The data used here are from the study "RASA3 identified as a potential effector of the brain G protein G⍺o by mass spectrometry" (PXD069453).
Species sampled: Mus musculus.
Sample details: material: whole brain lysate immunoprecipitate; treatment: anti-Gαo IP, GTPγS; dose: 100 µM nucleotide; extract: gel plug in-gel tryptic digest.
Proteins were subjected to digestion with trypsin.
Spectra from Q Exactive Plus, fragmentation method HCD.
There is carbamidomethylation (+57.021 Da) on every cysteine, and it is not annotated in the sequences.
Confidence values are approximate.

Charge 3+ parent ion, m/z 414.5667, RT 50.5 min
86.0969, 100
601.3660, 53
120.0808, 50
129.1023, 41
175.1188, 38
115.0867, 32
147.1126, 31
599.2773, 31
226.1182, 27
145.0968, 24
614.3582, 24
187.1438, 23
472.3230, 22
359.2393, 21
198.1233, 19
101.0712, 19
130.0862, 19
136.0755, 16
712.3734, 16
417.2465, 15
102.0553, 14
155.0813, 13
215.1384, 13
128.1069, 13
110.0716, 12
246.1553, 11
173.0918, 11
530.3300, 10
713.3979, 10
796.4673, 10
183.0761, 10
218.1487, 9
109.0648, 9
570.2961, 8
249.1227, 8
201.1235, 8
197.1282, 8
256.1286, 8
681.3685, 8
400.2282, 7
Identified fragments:
m/z 147.11: y1 +K
m/z 218.15: y2 +A
m/z 417.25: y4 +AQ
m/z 530.33: y5 +L
m/z 599.28: b5
m/z 129.10: y1-H2O
m/z 130.09: y1-NH3
m/z 201.12: y2-NH3
m/z 86.10: Imm-L/I
m/z 101.07: Imm-Q
m/z 102.06: Imm-E
Hits: {"(+26.02)-ASREEILAQAK": 0.65}
Neutral mass: 1240.678 Da